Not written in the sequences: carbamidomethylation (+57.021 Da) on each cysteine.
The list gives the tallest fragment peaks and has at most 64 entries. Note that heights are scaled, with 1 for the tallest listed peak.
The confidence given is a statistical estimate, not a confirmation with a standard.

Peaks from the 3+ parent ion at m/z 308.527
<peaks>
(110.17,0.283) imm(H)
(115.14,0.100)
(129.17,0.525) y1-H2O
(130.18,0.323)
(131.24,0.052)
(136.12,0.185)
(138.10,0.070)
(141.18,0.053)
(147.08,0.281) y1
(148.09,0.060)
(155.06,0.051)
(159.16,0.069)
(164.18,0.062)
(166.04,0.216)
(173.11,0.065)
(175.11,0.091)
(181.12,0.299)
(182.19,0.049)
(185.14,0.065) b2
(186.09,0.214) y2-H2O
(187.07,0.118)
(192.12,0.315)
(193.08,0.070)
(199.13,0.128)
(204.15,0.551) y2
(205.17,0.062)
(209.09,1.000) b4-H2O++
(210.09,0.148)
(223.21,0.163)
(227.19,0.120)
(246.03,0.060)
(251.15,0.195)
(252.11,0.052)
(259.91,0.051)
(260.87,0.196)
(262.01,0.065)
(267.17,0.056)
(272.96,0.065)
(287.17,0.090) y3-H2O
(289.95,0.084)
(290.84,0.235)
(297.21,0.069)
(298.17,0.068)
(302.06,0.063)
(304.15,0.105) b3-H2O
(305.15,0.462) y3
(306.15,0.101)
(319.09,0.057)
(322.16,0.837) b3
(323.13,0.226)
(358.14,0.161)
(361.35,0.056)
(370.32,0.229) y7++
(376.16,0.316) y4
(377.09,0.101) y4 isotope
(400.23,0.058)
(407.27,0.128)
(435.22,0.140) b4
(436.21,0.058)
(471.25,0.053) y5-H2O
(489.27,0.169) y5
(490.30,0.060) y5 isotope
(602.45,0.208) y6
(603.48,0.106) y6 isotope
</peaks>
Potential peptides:
1) IAHLIATGK (prob. 99%)
Chemical formula: C42H74N12O11
Monoisotopic mass: 922.5600 Da
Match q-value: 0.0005
Observed mass: 922.559 Da
Order not fixed by the main ion series: I1-A2

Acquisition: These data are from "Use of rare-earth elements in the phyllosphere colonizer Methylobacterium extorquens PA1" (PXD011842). The specimen is from Methylorubrum extorquens PA1. Experimental condition: strain: PA1; material: bacterial cells. Proteolysis: trypsin. Which instrument and fragmentation? Orbitrap Fusion and HCD. MS2 resolution: low (0.5 m/z tolerance).